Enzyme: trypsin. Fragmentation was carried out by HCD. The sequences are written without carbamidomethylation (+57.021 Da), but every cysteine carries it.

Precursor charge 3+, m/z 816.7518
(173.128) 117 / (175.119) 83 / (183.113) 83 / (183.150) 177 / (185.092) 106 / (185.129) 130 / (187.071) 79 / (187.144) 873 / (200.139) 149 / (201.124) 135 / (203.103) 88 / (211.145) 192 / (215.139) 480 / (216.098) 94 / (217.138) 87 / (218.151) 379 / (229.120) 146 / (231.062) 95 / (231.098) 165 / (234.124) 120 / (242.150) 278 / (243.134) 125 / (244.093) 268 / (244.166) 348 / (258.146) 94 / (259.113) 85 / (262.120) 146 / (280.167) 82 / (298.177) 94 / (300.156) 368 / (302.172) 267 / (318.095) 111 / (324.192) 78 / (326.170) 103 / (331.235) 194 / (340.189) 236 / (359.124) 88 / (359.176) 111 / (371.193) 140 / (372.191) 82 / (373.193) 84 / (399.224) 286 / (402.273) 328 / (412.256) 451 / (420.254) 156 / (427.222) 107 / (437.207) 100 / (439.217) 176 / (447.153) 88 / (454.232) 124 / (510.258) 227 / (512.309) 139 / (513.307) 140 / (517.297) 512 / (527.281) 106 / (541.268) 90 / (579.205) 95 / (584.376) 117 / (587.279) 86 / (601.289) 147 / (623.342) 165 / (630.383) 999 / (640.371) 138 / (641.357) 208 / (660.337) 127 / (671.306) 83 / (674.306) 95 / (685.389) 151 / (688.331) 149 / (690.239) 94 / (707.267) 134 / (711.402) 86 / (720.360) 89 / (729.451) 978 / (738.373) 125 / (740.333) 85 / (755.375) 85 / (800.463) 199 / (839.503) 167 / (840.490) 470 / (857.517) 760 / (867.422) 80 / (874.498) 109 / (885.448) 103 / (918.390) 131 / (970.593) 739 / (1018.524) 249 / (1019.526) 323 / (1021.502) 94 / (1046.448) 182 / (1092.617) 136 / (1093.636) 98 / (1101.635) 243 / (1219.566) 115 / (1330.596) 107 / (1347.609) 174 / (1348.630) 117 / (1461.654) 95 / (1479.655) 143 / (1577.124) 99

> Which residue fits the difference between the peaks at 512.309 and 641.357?
A gap of 129.048 fits glutamate (E), residue mass 129.043.

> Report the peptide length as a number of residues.
The peptide has 22 residues.

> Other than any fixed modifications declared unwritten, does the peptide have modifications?
No modifications to list.

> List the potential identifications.
TLSPLENFSDDQMLQVLDALAK (0.99)

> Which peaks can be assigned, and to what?
183.15 = int PL-CO; 185.09 = int SP; 185.13 = int AL; 187.07 = int DA; 187.14 = a2+; 200.14 = y2-H2O+; 201.12 = y2-NH3+; 211.15 = int PL; 215.14 = b2+; 216.10 = int EN-CO; 218.15 = y2+; 229.12 = int LD; 231.06 = int DD; 234.12 = int NF-CO; 242.15 = int LQ; 243.13 = int LE; 244.09 = int EN; 262.12 = int NF; 280.17 = int LSP-H2O; 298.18 = int LSP; 300.16 = int LDA; 302.17 = b3+; 318.10 = int SDD; 331.24 = y3+; 340.19 = int PLE; 359.12 = int DDQ; 371.19 = int DALA; 373.19 = int QML; 399.22 = b4+; 402.27 = y4+; 420.25 = y8-H2O++; 427.22 = int SPLE; 454.23 = int PLEN; 512.31 = b5+; 517.30 = y5+; 623.34 = b6-H2O+; 630.38 = y6+; 641.36 = b6+; 688.33 = int PLENFS; 729.45 = y7+; 738.37 = b7-NH3+; 839.50 = y8-H2O+; 840.49 = y8-NH3+; 857.52 = y8+; 885.45 = b8-NH3+; 970.59 = y9+; 1101.64 = y10+; 1330.60 = b12-NH3+; 1347.61 = b12+

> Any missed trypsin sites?
No missed sites.

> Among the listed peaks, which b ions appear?
b2, b3, b4, b5, b6 and b12.